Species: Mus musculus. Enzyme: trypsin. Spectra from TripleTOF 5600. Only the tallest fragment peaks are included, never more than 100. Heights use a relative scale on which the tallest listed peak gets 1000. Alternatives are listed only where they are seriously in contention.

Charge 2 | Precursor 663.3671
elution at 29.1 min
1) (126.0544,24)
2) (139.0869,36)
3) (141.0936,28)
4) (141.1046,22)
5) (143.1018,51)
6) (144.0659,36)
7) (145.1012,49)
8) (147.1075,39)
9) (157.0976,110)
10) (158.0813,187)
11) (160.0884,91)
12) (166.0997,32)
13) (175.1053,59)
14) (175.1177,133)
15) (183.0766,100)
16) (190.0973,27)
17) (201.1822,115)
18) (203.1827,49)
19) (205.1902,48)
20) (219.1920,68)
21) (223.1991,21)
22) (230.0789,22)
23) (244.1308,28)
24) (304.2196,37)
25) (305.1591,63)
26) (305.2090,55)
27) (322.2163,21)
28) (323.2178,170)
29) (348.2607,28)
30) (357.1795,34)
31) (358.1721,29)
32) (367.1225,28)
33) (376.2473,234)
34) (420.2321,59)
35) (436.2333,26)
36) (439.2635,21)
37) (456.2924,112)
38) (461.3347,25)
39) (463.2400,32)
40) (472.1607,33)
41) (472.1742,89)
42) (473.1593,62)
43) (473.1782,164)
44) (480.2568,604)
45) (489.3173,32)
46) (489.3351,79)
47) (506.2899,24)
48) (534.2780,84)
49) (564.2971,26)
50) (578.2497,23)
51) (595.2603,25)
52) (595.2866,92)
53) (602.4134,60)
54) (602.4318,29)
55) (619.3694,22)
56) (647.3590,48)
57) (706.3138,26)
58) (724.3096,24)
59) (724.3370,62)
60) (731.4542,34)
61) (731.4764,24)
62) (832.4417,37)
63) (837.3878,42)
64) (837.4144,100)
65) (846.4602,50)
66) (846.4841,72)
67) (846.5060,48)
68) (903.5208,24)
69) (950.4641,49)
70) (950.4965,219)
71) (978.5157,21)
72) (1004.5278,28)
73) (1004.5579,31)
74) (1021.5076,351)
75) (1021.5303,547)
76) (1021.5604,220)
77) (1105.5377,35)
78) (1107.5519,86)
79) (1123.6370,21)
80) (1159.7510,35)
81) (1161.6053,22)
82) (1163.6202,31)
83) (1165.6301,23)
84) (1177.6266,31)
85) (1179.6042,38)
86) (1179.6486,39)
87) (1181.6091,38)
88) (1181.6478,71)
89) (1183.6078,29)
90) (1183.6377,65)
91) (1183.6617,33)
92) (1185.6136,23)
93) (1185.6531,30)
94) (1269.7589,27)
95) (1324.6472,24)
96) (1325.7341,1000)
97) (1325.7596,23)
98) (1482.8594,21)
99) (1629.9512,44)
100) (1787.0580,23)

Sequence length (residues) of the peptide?
Its length is 9 residues.

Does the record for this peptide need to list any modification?
The answer is yes: an iTRAQ 8-plex tag on the N-terminus.

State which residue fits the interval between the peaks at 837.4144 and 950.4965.
Subtraction gives 113.0821, which matches the residue mass of leucine or isoleucine (L/I) (113.0841).

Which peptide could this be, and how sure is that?
(itraq8)-ALLEDGTFR (0.99)

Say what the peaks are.
175.1177 y1+
305.1591 y2-NH3+
348.2607 a1+
376.2473 b1+
461.3347 a2+
480.2568 y4+
489.3351 b2+
578.2497 y5-NH3+
595.2866 y5+
602.4134 b3+
706.3138 y6-H2O+
724.3370 y6+
731.4542 b4+
837.4144 y7+
846.4841 b5+
903.5208 b6+
950.4965 y8+
1004.5579 b7+
1325.7341 parent+

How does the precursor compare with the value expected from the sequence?
The m/z calculates to 663.3720, so the error is -7.3 ppm.

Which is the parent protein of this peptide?
NmrA-like family domain-containing protein 1 (Nmral1, Q8K2T1), residues 23 to 31.

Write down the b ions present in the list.
b1, b2, b3, b4, b5, b6 and b7.